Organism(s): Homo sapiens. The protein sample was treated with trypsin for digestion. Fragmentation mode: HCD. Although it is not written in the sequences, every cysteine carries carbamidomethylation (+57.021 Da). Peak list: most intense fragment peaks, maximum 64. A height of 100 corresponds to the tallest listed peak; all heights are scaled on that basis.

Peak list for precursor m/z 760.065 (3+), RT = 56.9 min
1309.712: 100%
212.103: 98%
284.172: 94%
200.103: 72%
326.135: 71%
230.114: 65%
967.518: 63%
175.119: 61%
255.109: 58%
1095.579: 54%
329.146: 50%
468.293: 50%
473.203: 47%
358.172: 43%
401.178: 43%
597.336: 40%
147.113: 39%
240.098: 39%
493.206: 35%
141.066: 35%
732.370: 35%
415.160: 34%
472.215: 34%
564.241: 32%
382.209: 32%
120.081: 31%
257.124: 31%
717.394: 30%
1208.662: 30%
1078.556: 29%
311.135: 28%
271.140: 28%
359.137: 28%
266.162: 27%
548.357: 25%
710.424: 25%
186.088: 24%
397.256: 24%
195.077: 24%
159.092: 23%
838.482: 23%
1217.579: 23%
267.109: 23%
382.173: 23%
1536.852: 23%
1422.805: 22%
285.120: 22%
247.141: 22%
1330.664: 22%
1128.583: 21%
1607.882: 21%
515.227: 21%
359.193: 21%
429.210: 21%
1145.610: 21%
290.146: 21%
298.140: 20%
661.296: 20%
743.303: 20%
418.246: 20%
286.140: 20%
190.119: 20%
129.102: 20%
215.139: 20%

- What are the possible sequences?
  - (carb)-TQQAAQANITLQEQIEAIHK | 0.99

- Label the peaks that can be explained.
  129.102 = y1-H2O; 147.113 = y1; 255.109 = b2-H2O; 266.162 = y2-H2O; 271.140 = QAA internal; 284.172 = y2; 397.256 = y3; 401.178 = b3; 468.293 = y4; 472.215 = b4; 597.336 = y5; 710.424 = y6; 838.482 = y7; 967.518 = y8; 1078.556 = y9-NH3; 1095.579 = y9; 1208.662 = y10; 1309.712 = y11; 1422.805 = y12; 1536.852 = y13; 1607.882 = y14

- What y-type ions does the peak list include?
  y1, y2, y3, y4, y5, y6, y7, y8, y9, y10, y11, y12, y13 and y14.

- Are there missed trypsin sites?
  No, none.

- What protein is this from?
  Splicing factor 3A subunit 1 (SF3A1, Q15459), residues 512 to 531.